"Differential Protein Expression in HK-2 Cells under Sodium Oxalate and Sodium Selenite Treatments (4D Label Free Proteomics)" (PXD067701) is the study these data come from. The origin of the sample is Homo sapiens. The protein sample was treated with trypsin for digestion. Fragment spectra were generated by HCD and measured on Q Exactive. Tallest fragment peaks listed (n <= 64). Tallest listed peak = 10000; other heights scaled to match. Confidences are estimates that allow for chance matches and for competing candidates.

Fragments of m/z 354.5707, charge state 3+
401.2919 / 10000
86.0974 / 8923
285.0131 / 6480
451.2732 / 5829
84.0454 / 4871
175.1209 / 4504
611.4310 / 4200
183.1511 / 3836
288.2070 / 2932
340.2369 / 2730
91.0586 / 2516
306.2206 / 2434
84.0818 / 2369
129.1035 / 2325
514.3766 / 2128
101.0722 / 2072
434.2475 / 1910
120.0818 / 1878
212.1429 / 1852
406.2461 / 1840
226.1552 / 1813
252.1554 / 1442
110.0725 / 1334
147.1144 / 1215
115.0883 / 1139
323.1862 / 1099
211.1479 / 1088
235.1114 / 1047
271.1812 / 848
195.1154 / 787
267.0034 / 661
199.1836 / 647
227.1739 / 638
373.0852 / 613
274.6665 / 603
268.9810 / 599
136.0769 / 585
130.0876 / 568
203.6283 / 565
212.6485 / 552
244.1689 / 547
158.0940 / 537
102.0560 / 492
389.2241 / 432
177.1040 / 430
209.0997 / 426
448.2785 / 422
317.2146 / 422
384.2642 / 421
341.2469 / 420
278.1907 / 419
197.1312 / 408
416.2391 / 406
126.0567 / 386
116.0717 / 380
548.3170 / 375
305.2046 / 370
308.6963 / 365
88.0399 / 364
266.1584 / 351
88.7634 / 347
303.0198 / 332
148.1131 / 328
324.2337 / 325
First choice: KPPQPIILR
Estimated probability: 99%
Competing matches: -
PTMs: none; Chemical formula: C50H88N14O11; Error: +13.7 ppm; Cleavages seen: 6 of 8; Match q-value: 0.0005; Protein: Laminin subunit alpha-5 (LAMA5, O15230); Residues: 1227-1235; Protein's organism: Homo sapiens; Observed mass: 1060.690 Da; Cleavage: one end was not made by the enzyme
Fragment ions: 175.1209: y1 +R; 288.2070: y2 +L; 401.2919: y3 +I; 514.3766: y4 +I; 611.4310: y5 +P; 306.2206: y5²⁺; 226.1552: b2 +KP; 451.2732: b4 +PQ; 274.6665: b5²⁺ +P; 158.0940: y1-NH3; 271.1812: y2-NH3; 384.2642: y3-NH3; 305.2046: b3-H2O; 434.2475: b4-NH3; 183.1511: internal PI-CO; 195.1154: internal PP; 211.1479: internal PI; 324.2337: internal PII; 84.0454: imm. Q-NH3; 84.0818: imm. K-NH3; 86.0974: imm. L/I; 101.0722: imm. Q